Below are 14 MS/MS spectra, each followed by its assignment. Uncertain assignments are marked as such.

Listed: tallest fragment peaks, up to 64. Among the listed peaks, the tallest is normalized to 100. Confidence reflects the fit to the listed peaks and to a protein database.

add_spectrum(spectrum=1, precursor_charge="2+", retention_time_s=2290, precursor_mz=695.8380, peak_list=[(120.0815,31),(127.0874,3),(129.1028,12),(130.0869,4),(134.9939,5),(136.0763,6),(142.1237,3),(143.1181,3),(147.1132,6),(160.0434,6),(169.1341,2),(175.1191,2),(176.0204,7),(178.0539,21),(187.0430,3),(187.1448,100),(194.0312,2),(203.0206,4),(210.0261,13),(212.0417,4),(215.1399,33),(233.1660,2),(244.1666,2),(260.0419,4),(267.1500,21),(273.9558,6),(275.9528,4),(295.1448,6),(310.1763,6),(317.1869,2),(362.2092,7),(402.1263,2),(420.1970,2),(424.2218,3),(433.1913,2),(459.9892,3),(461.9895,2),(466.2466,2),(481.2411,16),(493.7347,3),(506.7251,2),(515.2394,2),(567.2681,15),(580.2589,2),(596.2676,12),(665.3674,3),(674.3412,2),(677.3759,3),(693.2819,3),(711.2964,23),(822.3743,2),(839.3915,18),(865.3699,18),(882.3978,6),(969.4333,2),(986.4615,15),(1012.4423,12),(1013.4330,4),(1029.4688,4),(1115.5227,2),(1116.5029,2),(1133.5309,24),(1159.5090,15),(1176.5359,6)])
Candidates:
- (carb)-TIFFKDDGNYK: 45%
- TIFFK(carb)DDGNYK: 40%
The fragments leave the site open.
Organism: Aequorea victoria
Precursor neutral mass: 1389.661 Da
Annotated peaks, taking the likeliest candidate: F immonium 120.0815, y1-H2O 129.1028, y1-NH3 130.0869, Y immonium 136.0763, y1 147.1132, y2 310.1763, internal-DDGN 402.1263, y7^2+ 420.1970, y3 424.2218, y4 481.2411, y8^2+ 493.7347, y9^2+ 567.2681, y5 596.2676, y6-H2O 693.2819, y6 711.2964, y7 839.3915, y8-NH3 969.4333, y8 986.4615, y9-H2O 1115.5227, y9-NH3 1116.5029, y9 1133.5309

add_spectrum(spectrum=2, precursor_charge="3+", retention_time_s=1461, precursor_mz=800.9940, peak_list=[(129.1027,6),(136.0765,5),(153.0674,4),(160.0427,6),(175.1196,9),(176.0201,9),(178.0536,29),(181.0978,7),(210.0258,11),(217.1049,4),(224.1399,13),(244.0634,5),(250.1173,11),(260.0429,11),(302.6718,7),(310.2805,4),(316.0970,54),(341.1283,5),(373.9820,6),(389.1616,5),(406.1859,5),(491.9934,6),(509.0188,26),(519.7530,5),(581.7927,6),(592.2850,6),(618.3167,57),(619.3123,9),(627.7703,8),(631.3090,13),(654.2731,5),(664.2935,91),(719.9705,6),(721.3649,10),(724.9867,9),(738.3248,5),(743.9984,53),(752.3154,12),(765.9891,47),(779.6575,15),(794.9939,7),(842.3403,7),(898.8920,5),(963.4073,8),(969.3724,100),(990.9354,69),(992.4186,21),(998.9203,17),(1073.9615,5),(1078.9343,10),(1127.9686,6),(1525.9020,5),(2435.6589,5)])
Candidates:
- M(ox)PC(cam)AELVREP(ox)GC(cam)GC(cam)C(cam)SVC(cam)AR: 45%
- MP(ox)C(cam)AELVREP(ox)GC(cam)GC(cam)C(cam)SVC(cam)AR: 25%
The fragments leave the site open.
Precursor neutral mass: 2399.960 Da
Annotated peaks, taking the likeliest candidate: y1 175.1196, b2-CH4SO 181.0978, b3-CH4SO 341.1283, y3-NH3 389.1616, y3 406.1859, y5 592.2850, y6 752.3154, precursor-CH4SO^3+ 779.6575, precursor-H2O^3+ 794.9939, y14^2+ 842.3403, y15^2+ 898.8920, y16^2+ 963.4073, y8 969.3724, y17^2+ 998.9203, y18^2+ 1078.9343

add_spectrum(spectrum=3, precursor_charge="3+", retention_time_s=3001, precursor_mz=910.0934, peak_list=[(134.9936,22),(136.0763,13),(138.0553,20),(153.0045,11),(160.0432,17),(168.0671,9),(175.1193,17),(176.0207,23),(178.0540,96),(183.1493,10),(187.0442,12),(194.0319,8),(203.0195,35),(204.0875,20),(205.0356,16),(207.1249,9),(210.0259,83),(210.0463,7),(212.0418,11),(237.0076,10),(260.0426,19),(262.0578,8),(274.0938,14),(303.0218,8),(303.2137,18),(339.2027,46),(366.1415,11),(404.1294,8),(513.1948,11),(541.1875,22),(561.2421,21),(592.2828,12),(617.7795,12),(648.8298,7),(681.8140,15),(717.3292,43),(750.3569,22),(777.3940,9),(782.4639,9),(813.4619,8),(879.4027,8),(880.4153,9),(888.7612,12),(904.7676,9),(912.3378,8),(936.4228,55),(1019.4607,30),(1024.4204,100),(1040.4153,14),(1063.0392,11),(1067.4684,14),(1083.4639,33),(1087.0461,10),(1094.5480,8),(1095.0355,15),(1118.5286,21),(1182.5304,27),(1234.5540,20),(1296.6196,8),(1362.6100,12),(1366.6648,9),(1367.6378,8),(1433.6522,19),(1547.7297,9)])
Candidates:
- C(pyrocam)YPHPGSELPLQALVM(ox)GEGTC(cam)EKR: 70%
Precursor neutral mass: 2727.258 Da
Annotated peaks: Y immonium 136.0763, y1 175.1193, y2 303.2137, internal-PLQ 339.2027, b3 404.1294, a4 513.1948, b4 541.1875, b10^2+ 561.2421, y4 592.2828, b11^2+ 617.7795, b12^2+ 681.8140, b13^2+ 717.3292, y6 750.3569, y7 879.4027, precursor-CH4SO^3+ 888.7612, y8 936.4228, y9-CH4SO 1019.4607, b9 1024.4204, y9 1083.4639, y20^2+ 1094.5480, y10-CH4SO 1118.5286, y10 1182.5304, b11 1234.5540, b12 1362.6100, y12 1366.6648, b13 1433.6522

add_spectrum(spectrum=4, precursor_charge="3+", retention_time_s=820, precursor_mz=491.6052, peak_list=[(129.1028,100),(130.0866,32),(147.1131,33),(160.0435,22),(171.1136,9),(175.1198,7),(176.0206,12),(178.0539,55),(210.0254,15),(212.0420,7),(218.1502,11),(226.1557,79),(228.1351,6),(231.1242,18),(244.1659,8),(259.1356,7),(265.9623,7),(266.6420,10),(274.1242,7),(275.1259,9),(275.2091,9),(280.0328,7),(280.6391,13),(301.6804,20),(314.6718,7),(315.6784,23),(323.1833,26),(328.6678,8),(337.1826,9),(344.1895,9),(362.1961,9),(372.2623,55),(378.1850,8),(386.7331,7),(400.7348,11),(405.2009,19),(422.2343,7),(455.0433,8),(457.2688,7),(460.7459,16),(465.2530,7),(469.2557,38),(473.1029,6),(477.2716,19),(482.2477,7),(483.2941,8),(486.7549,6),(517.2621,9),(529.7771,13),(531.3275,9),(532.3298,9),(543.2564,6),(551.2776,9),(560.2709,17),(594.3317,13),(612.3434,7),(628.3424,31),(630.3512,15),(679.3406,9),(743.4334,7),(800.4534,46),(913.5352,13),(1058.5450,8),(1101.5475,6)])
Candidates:
- (carb)-GGKHHLGLEEPKK: 70%
- GGK(carb)HHLGLEEPKK: 5%
The fragments leave the site open.
Precursor neutral mass: 1471.794 Da
Annotated peaks, taking the likeliest candidate: y1-H2O 129.1028, y1-NH3 130.0866, y1 147.1131, y2 275.2091, b5^2+ 280.6391, y5^2+ 315.6784, internal-GKH 323.1833, b6-NH3^2+ 328.6678, b6^2+ 337.1826, y3 372.2623, y7^2+ 400.7348, b4-H2O 405.2009, b8^2+ 422.2343, y8^2+ 457.2688, y4-H2O 483.2941, b9^2+ 486.7549, b10^2+ 551.2776, b5 560.2709, y10^2+ 594.3317, y5-H2O 612.3434, y5 630.3512, y6 743.4334, y7 800.4534, y8 913.5352, b10 1101.5475

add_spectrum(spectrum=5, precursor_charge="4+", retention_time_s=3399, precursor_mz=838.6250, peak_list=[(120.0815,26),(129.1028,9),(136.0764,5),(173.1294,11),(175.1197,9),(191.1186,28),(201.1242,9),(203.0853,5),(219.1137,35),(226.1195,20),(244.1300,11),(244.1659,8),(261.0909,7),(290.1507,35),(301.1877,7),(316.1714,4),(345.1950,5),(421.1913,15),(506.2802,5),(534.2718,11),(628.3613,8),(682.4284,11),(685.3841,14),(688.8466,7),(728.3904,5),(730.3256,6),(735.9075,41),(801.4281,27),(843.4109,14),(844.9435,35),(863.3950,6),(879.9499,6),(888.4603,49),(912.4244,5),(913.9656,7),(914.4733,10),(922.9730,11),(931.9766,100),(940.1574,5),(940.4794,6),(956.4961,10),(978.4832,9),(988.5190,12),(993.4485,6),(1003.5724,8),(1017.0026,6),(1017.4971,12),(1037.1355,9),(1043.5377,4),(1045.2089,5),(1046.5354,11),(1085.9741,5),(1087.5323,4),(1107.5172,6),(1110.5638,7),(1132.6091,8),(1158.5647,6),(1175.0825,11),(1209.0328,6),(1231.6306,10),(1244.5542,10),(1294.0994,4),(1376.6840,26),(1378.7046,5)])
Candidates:
- (carb)-TVMENFVAFVDKC(cam)C(cam)AADDKEAC(cam)FAVEGPK: 30%
Precursor neutral mass: 3350.471 Da
Annotated peaks: F immonium 120.0815, y1-H2O 129.1028, b2-H2O 226.1195, b2 244.1300, y2 244.1659, y3 301.1877, y9 978.4832, y19^2+ 1085.9741, y10 1107.5172, y21^2+ 1209.0328, y22^2+ 1244.5542, y23^2+ 1294.0994

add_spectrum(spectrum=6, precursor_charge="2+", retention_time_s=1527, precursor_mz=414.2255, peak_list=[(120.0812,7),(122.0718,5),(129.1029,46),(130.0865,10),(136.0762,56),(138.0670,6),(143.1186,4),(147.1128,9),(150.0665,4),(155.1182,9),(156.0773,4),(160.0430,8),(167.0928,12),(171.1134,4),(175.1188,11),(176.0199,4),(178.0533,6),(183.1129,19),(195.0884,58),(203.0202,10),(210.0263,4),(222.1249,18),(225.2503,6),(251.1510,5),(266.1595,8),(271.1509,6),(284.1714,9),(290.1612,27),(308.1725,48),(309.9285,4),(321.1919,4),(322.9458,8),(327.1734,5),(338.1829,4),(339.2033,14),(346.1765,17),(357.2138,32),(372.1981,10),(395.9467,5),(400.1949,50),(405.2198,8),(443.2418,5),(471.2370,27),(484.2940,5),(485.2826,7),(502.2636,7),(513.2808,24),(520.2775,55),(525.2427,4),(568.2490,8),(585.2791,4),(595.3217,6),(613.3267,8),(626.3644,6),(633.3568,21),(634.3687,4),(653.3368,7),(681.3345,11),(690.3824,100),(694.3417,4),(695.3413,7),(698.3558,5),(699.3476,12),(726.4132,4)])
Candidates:
- HGLYN(-nh3)LK: 65%
Precursor neutral mass: 826.436 Da
Annotated peaks: y1-H2O 129.1029, y1-NH3 130.0865, Y immonium 136.0762, internal-GL-CO 143.1186, y1 147.1128, a2 167.0928, internal-GL 171.1134, b2 195.0884, b3-H2O 290.1612, b3 308.1725, y3-H2O 339.2033, y3 357.2138, precursor-H2O^2+ 405.2198, a4 443.2418, b4 471.2370, y4-H2O 502.2636, y4 520.2775, b5 568.2490, y5 633.3568, a6 653.3368, b6 681.3345, y6 690.3824

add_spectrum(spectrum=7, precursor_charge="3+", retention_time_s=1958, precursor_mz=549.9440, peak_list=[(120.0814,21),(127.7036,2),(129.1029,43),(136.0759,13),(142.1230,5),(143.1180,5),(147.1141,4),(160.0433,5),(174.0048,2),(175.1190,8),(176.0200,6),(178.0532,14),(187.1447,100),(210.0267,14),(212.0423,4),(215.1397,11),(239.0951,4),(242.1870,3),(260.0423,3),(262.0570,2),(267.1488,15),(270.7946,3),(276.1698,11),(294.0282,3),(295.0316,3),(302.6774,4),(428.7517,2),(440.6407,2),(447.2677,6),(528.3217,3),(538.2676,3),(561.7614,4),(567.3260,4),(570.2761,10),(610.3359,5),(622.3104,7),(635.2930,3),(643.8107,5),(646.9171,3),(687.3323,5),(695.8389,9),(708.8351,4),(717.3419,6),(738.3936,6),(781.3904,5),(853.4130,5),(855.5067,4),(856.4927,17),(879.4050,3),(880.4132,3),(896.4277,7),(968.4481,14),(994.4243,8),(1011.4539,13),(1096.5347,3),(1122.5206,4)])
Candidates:
- TIFFKDDGNYK(carb)TR: 90%
Precursor error: +3.0 ppm
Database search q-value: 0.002
Organism: Aequorea victoria
Precursor neutral mass: 1646.810 Da
Annotated peaks: F immonium 120.0814, Y immonium 136.0759, y1 175.1190, a2 187.1447, b2 215.1397, y2 276.1698, y3 447.2677, internal-FFKD 538.2676, y9-NH3^2+ 561.7614, y9^2+ 570.2761, y4 610.3359, y10-NH3^2+ 635.2930, y10^2+ 643.8107, y11-NH3^2+ 708.8351, y11^2+ 717.3419, y6 781.3904, y7-NH3 879.4050, y7 896.4277, y8-NH3 994.4243, y8 1011.4539, y9-NH3 1122.5206

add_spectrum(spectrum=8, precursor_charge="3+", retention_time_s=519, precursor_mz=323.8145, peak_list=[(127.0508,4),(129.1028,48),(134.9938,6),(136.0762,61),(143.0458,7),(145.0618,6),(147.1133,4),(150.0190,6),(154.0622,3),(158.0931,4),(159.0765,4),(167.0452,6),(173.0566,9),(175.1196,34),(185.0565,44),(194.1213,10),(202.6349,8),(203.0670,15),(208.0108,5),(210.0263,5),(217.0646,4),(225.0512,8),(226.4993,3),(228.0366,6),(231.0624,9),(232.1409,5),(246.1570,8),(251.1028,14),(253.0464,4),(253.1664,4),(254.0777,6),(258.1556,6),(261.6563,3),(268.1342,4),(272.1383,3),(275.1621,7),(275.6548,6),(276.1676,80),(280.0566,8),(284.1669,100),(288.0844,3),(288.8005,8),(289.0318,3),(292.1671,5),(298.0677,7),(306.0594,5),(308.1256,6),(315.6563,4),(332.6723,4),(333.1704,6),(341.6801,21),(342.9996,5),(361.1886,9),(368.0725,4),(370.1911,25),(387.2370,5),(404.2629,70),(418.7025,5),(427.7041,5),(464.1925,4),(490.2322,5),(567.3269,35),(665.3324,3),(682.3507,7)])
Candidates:
- DDGN(deam)YKTR: 99%
Precursor error: +1.8 ppm
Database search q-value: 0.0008
Organism: Aequorea victoria
Precursor neutral mass: 968.422 Da
Annotated peaks: Y immonium 136.0762, internal-DG-CO 145.0618, y1-NH3 158.0931, internal-DG 173.0566, y1 175.1196, y3-NH3^2+ 194.1213, y3^2+ 202.6349, a2 203.0670, b2 231.0624, y2-H2O 258.1556, y4-H2O^2+ 275.1621, y4-NH3^2+ 275.6548, y2 276.1676, y4^2+ 284.1669, b3 288.0844, internal-YK 292.1671, y5-H2O^2+ 332.6723, y5-NH3^2+ 333.1704, y5^2+ 341.6801, y6-H2O^2+ 361.1886, y6^2+ 370.1911, y3-NH3 387.2370, y3 404.2629, y7-H2O^2+ 418.7025, y7^2+ 427.7041, y4 567.3269, y5-NH3 665.3324, y5 682.3507

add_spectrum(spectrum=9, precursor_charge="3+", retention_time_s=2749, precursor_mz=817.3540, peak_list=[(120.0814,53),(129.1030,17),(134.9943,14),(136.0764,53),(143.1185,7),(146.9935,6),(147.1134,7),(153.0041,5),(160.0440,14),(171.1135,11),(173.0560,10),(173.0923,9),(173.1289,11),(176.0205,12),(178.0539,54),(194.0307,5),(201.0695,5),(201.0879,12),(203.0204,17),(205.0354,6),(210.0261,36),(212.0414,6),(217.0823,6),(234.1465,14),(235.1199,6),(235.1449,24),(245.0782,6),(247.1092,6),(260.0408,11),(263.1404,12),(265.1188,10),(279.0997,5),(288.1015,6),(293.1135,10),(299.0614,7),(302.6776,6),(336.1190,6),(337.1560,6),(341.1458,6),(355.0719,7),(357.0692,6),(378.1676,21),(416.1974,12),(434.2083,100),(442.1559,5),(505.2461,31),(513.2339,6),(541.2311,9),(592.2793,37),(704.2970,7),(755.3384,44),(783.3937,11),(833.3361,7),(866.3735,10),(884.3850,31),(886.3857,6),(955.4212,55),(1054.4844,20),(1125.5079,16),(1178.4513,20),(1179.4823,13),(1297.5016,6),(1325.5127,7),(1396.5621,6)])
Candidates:
- VYDYYETDEFAVAEYSAPCSK: 99%
Precursor error: +3.8 ppm
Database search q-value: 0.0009
Organism: Bos taurus
Precursor neutral mass: 2449.040 Da
Annotated peaks: F immonium 120.0814, y1-H2O 129.1030, Y immonium 136.0764, internal-AV-CO 143.1185, y1 147.1134, internal-AV 171.1135, internal-AE-CO 173.0923, internal-PC 201.0695, internal-AE 201.0879, internal-TD 217.0823, y2 234.1465, a2 235.1449, internal-DE 245.0782, b2 263.1404, internal-YE-CO 265.1188, internal-YD 279.0997, internal-PCS 288.1015, internal-YE 293.1135, y3 337.1560, b3 378.1676, y4-H2O 416.1974, y4 434.2083, y5 505.2461, a4 513.2339, b4 541.2311, y6 592.2793, b5 704.2970, y7 755.3384, b6 833.3361, y8-H2O 866.3735, y8 884.3850, y9 955.4212, y10 1054.4844, b9 1178.4513, b10 1325.5127, b11 1396.5621

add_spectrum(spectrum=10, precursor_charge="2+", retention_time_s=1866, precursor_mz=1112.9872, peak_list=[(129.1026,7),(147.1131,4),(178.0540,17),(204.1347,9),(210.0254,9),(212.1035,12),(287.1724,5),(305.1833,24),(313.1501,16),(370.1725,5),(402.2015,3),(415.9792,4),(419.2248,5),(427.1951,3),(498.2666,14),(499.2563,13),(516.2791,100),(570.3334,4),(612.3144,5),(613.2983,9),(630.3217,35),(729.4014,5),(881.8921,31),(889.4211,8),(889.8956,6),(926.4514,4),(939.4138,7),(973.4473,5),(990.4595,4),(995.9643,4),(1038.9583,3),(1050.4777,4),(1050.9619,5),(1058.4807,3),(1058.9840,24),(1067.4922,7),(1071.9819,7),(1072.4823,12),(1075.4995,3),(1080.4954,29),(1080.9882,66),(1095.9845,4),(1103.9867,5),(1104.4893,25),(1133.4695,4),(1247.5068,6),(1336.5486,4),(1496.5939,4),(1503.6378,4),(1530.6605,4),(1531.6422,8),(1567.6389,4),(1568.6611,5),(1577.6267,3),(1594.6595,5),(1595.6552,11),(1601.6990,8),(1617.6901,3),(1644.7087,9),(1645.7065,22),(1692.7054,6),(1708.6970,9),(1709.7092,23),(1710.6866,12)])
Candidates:
- M(ox)SLN(deam)GQRGEC(cam)WC(cam)VNPNTGK: 98%
Precursor error: +6.2 ppm
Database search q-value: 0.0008
Organism: Homo sapiens
Precursor neutral mass: 2223.960 Da
Annotated peaks: y1-H2O 129.1026, y1 147.1131, y2 204.1347, internal-NP 212.1035, y3-H2O 287.1724, y3 305.1833, internal-PNT 313.1501, internal-PNTG 370.1725, y4-NH3 402.2015, y4 419.2248, internal-NPNT 427.1951, y5-H2O 498.2666, y5-NH3 499.2563, y5 516.2791, y6-H2O 612.3144, y6-NH3 613.2983, y6 630.3217, y7 729.4014, y15^2+ 881.8921, y8 889.4211, y16^2+ 939.4138, y17^2+ 995.9643, y9-NH3 1058.4807, y9 1075.4995, precursor-CH4SO^2+ 1080.9882, precursor-H2O^2+ 1103.9867, b11 1336.5486, b12 1496.5939, b13-CH4SO 1531.6422, b13-H2O 1577.6267, b13 1595.6552, b14 1709.7092

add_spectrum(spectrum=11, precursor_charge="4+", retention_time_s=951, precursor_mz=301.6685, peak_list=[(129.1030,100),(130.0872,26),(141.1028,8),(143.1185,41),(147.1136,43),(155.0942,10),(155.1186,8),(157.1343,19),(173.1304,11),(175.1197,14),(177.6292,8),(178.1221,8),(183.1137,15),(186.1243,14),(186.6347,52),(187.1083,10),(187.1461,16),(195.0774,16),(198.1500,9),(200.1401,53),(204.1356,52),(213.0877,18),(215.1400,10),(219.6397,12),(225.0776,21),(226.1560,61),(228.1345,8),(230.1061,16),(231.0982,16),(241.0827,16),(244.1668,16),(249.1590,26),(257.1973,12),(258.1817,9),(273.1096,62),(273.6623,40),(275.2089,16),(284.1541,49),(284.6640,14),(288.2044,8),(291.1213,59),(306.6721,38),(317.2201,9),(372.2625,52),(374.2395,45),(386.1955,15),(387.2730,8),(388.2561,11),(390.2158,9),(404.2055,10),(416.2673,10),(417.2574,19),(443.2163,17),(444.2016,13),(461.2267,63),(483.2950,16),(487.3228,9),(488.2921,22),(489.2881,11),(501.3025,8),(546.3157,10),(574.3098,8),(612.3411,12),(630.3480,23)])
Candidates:
- HH(ox)LGLEEPKK: 40%
- H(ox)HLGLEEPKK: 35%
The fragments leave the site open.
Precursor neutral mass: 1202.645 Da
Annotated peaks, taking the likeliest candidate: y1-H2O 129.1030, y1-NH3 130.0872, y1 147.1136, y3-NH3^2+ 178.1221, y3^2+ 186.6347, y2-H2O 257.1973, y2-NH3 258.1817, b2-H2O 273.1096, y2 275.2089, b2 291.1213, y5-H2O^2+ 306.6721, y3 372.2625, b3-H2O 386.1955, b3 404.2055, b4-H2O 443.2163, b4 461.2267, y4-H2O 483.2950, y4 501.3025, a5 546.3157, b5 574.3098, y5-H2O 612.3411, y5 630.3480

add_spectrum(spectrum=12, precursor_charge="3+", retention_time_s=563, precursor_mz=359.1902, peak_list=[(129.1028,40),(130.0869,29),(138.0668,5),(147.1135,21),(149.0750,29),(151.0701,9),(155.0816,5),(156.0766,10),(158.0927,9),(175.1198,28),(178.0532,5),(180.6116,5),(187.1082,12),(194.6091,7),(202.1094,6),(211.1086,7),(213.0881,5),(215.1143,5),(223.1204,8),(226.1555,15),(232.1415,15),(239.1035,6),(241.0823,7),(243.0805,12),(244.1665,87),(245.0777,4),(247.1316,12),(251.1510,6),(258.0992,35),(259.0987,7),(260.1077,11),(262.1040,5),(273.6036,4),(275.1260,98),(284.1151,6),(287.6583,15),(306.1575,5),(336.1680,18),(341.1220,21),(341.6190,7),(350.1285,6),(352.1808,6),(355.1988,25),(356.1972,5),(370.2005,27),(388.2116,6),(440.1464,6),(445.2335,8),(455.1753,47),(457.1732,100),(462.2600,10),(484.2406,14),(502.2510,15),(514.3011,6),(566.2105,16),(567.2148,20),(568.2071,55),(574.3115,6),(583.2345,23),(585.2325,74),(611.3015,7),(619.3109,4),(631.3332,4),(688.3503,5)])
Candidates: none found
Precursor neutral mass: 1074.549 Da

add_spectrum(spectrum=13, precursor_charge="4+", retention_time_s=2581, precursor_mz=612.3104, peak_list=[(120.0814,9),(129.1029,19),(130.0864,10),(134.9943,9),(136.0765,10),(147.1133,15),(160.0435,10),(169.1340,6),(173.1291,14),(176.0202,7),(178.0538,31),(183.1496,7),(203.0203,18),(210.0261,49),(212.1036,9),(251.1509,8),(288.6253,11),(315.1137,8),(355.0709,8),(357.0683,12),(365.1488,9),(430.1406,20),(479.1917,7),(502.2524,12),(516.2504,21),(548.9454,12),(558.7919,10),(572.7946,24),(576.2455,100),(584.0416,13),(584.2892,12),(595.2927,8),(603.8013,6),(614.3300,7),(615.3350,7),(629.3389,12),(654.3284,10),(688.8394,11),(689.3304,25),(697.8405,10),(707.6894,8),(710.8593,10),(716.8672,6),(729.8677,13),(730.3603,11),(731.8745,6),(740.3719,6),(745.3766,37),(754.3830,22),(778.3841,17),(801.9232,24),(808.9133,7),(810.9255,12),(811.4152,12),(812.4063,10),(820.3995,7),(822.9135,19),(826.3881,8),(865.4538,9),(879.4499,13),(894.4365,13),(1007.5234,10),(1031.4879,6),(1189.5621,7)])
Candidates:
- LPDERGPLEHLYSLHIPNCDK: 99%
Precursor error: +0.6 ppm
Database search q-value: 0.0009
Organism: Homo sapiens
Precursor neutral mass: 2445.212 Da
Annotated peaks: y1-H2O 129.1029, y1-NH3 130.0864, Y immonium 136.0765, y1 147.1133, a2 183.1496, internal-PN 212.1036, internal-HL 251.1509, y5^2+ 288.6253, internal-PNC 315.1137, y3 365.1488, internal-PNCD 430.1406, y4 479.1917, b10^2+ 572.7946, y5 576.2455, y20^4+ 584.0416, y20^4+ M+1 584.2892, y10^2+ 595.2927, b11^2+ 629.3389, y6 689.3304, y18^3+ 707.6894, b12^2+ 710.8593, b13-H2O^2+ 745.3766, b13^2+ 754.3830, y20^3+ 778.3841, b14-H2O^2+ 801.9232, b14^2+ 810.9255, y7 826.3881, b15^2+ 879.4499, b9 1007.5234, y10 1189.5621

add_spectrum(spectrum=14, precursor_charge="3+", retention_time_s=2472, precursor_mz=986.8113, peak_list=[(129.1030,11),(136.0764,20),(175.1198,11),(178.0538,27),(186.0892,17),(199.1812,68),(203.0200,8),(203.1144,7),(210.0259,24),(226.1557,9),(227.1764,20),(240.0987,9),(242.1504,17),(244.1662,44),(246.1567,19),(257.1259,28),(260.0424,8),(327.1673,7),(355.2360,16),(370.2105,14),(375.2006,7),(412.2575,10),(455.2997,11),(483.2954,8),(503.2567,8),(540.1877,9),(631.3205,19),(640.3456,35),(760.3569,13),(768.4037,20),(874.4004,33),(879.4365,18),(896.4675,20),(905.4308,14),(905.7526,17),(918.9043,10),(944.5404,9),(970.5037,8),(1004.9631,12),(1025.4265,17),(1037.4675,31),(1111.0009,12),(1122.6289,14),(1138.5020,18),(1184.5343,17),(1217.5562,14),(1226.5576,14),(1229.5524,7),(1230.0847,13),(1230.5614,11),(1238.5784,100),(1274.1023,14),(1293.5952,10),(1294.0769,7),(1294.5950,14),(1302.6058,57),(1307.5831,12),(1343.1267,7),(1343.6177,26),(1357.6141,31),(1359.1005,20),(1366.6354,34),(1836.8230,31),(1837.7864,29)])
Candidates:
- LIQGAPTIRGDP(ox)EC(cam)HLFYNEQQEAR: 35%
- LIQGAPTIRGDPEC(cam)H(ox)LFYNEQQEAR: 35%
The fragments leave the site open.
Precursor neutral mass: 2957.412 Da
Annotated peaks, taking the likeliest candidate: Y immonium 136.0764, y1 175.1198, internal-QG 186.0892, a2 199.1812, b2 227.1764, internal-IQ 242.1504, y2 246.1567, internal-QQ 257.1259, internal-GAPT 327.1673, b3 355.2360, internal-IQGA 370.2105, y3 375.2006, b4 412.2575, a5 455.2997, b5 483.2954, y4 503.2567, internal-P(ox)EC(cam)H 540.1877, y5 631.3205, internal-PTIRGD 640.3456, y6 760.3569, y7 874.4004, b16-NH3^2+ 879.4365, y14^2+ 918.9043, y8 1037.4675, b11 1122.6289, y9 1184.5343, y20-H2O^2+ 1229.5524, y20^2+ 1238.5784, y21^2+ 1274.1023, y22-H2O^2+ 1293.5952, y22-NH3^2+ 1294.0769, y22^2+ 1302.6058, y23-H2O^2+ 1357.6141, y23^2+ 1366.6354, y14 1836.8230

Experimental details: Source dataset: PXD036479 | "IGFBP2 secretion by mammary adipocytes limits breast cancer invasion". Organism of origin: Homo sapiens. Sample details: material: conditioned medium; extract: GFP-trap immunoprecipitation after DTBP cross-linking. The digestion used trypsin. Run on Q Exactive HF, fragmented with HCD.